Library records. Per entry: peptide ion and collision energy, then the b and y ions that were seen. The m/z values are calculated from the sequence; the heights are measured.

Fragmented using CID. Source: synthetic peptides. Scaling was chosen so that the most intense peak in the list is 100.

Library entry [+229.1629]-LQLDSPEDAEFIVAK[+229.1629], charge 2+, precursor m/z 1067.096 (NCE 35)
343.2543 8 b1
376.2757 10 y1
447.3128 19 y2
471.3128 20 b2
546.3813 17 y3
584.3969 10 b3
659.4653 8 y4
699.4238 100 b4
786.4559 26 b5
806.5338 14 y5
935.5764 6 y6
1006.6135 52 y7
1012.5513 8 b7
1121.6404 9 y8
1127.5781 49 b8
1198.6154 5 b9
1250.6830 2 y9
1327.6578 13 b10
1347.7357 27 y10
1434.7678 61 y11
1474.7263 9 b11
1549.7947 11 y12
1587.8104 11 b12
1662.8788 6 y13
1686.8788 11 b13
1757.9159 6 b14
1790.9374 3 y14

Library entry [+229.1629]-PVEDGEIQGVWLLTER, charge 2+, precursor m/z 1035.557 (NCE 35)
405.2092 4 y3
426.2914 8 b2
487.2769 1 y8^2
518.2933 4 y4
555.3340 17 b3
631.3774 7 y5
670.3609 74 b4
700.8802 2 y12^2
727.3824 7 b5
817.4567 18 y6
822.9150 3 y14^2
856.4250 28 b6
872.4492 2 y15^2
916.5251 4 y7
969.5090 20 b7
973.5466 14 y8
1097.5676 13 b8
1101.6051 15 y9
1154.5891 12 b9
1214.6892 19 y10
1253.6575 26 b10
1343.7318 6 y11
1400.7533 100 y12
1439.7368 7 b11
1515.7802 21 y13
1552.8209 8 b12
1644.8228 13 y14
1665.9049 8 b13
1743.8912 4 y15
1895.9952 8 b15

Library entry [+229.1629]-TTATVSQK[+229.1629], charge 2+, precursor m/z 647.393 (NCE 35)
331.2179 26 b1
376.2757 71 y1
396.2448 9 y5^2
432.2656 24 b2
482.2873 3 y7^2
503.3027 24 b3
504.3343 35 y2
591.3663 100 y3
604.3503 68 b4
690.4348 26 y4
703.4188 38 b5
790.4508 29 b6
791.4824 38 y5
862.5195 38 y6
918.5094 15 b7
963.5672 38 y7

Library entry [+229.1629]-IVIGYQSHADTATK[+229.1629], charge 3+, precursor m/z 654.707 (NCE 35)
343.2543 10 b1
376.2757 38 y1
442.3227 11 b2
477.3234 64 y2
486.7692 24 y7^2
530.2852 19 y8^2
548.3605 50 y3
555.4067 56 b3
564.3242 72 b8^2
594.3145 6 y9^2
599.8427 86 b9^2
612.4282 26 b4
657.3562 7 b10^2
675.8462 7 y10^2
704.3569 8 y11^2
707.8801 37 b11^2
743.3986 33 b12^2
760.8990 9 y12^2
764.4351 100 y5
775.4915 22 b5
793.9224 15 b13^2
810.4332 22 y13^2
835.4723 84 y6
903.5501 79 b6
972.5312 27 y7
990.5822 51 b7
1059.5632 8 y8
1127.6411 2 b8

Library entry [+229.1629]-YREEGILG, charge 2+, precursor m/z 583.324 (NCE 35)
189.1234 9 y2
387.2112 2 y7^2
393.2336 4 b1
404.2136 57 b4^2
432.7243 26 b5^2
488.2715 3 y5
489.2663 80 b6^2
545.8083 100 b7^2
549.3347 4 b2
678.3773 3 b3
773.4152 4 y7
807.4199 3 b4
864.4413 7 b5
977.5254 39 b6

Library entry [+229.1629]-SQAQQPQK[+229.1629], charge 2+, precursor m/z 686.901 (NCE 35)
317.2022 10 b1
376.2757 33 y1
429.2558 1 y5^2
445.2608 12 b2
504.3343 7 y2
516.2979 11 b3
528.8036 7 y7^2
601.3871 100 y3
644.3565 48 b4
729.4457 11 y4
772.4151 84 b5
857.5042 18 y5
869.4678 2 b6
928.5413 17 y6
997.5264 18 b7
1056.6000 8 y7

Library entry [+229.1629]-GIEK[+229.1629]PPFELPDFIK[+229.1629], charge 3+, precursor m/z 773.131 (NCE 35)
287.1917 2 b1
376.2757 12 y1
400.2757 3 b2
424.7576 2 y5^2
443.7917 14 b4^2
481.2996 1 y6^2
489.3598 6 y2
492.3181 4 b5^2
529.3184 9 b3
540.8445 2 b6^2
614.3787 20 b7^2
619.3552 2 y8^2
636.4282 38 y3
678.9000 100 b8^2
716.4079 12 y10^2
735.4421 82 b9^2
751.4551 24 y4
841.4819 51 b11^2
848.5079 56 y5
886.5762 12 b4
895.0369 5 y11^2
915.0161 11 b12^2
959.5582 5 y12^2
961.5920 15 y6
971.5582 7 b13^2
1016.1002 2 y13^2
1080.6818 43 b6
1090.6345 6 y7
1334.7557 2 y9
1356.7927 4 b8
1431.8085 8 y10
1469.8768 3 b9

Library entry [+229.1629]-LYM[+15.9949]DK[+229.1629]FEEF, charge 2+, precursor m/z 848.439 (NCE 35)
343.2543 22 b1
424.1714 1 y3
506.3176 17 b2
563.3226 10 b5^2
571.2399 2 y4
636.8568 14 b6^2
653.3530 4 b3
677.3154 22 y8^2
701.3781 90 b7^2
765.8994 86 b8^2
768.3799 58 b4
928.4977 100 y5
1043.5247 11 y6
1125.6378 2 b5
1190.5601 7 y7
1353.6234 16 y8

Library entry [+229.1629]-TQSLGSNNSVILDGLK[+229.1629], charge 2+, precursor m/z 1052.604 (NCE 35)
331.2179 2 b1
376.2757 16 y1
459.2765 7 b2
489.3598 3 y2
546.3085 100 b3
659.3926 13 b4
661.4082 15 y4
716.4140 6 b5
774.4922 21 y5
803.4460 5 b6
887.5764 19 y6
917.4890 8 b7
986.6448 7 y7
1031.5319 7 b8
1073.6768 5 y8
1118.5640 7 b9
1187.7197 6 y9
1217.6323 16 b10
1301.7626 4 y10
1330.7164 19 b11
1388.7947 6 y11
1443.8004 13 b12
1445.8162 21 y12
1558.8274 68 b13
1615.8489 3 b14
1645.9323 5 y14
1728.9330 6 b15
1773.9908 2 y15

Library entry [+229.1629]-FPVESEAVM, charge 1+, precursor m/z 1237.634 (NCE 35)
377.2386 6 b1
474.2914 1 b2
573.3598 6 b3
702.4024 19 b4
789.4344 9 b5
861.4022 6 y8
918.4770 41 b6
989.5141 78 b7
1088.5825 100 b8

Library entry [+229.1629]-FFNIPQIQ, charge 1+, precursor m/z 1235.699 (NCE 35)
377.2386 3 b1
485.2718 3 y4
524.3070 8 b2
638.3500 53 b3
751.4340 100 b4
848.4868 2 b5
976.5453 18 b6
1089.6294 44 b7

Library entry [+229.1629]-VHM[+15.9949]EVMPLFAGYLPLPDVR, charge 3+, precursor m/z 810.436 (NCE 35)
274.1874 4 y2
371.6914 1 b4^2
421.2256 4 b5^2
466.2975 1 b2
486.2671 12 y4
535.2722 4 b7^2
591.8143 10 b8^2
599.3511 1 y5
665.3484 23 b9^2
696.4039 73 y6
700.8670 39 b10^2
729.3777 51 b11^2
742.3755 1 b4
794.9315 1 y14^2
841.4440 3 b5
867.4515 100 b13^2
915.9778 2 b14^2
972.4844 40 b6
1029.5728 18 y9
1078.5597 3 b17^2
1100.6099 7 y10
1128.0939 2 b18^2
1182.6212 2 b8
1247.6783 2 y11
1457.7483 2 b11

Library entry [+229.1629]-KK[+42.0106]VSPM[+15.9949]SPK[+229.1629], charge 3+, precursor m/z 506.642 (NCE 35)
237.1679 3 y2^2
264.6890 3 b2^2
280.6839 1 y3^2
314.2232 4 b3^2
354.2016 1 y4^2
357.7392 8 b4^2
358.2652 5 b1
376.2757 6 y1
402.7280 100 y5^2
406.2656 2 b5^2
446.2440 21 y6^2
473.3285 22 y2
479.7833 14 b6^2
495.7782 2 y7^2
523.2993 14 b7^2
528.3707 6 b2
560.3605 14 y3
571.8257 1 b8^2
627.4391 12 b3
707.3959 3 y4
714.4711 44 b4
804.4487 8 y5